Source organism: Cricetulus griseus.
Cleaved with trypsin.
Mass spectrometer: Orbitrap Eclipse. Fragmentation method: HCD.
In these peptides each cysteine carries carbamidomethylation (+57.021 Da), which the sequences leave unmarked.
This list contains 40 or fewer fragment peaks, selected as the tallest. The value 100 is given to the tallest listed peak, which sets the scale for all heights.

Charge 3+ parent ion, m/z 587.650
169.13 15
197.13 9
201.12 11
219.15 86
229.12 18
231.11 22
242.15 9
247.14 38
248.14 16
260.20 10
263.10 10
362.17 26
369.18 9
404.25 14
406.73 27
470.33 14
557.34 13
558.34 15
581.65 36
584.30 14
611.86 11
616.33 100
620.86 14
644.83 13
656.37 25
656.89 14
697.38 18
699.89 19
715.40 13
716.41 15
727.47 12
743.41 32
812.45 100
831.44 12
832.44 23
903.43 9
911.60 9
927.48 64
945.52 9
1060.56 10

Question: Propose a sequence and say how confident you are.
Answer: QFSSAEEAALKEPIIK [99%]

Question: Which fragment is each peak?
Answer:
y2	260.20
y4	470.33
y6	727.47
y8	911.60
y11^2	620.86
y12^2	656.37
y13^2	699.89
y14^2	743.41
y11-H2O^2	611.86
a2	248.14
p-H2O^3	581.65

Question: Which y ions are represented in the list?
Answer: y2, y4, y6, y8, y11, y12, y13 and y14.

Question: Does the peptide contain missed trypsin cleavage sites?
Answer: 1, C-terminal to K11.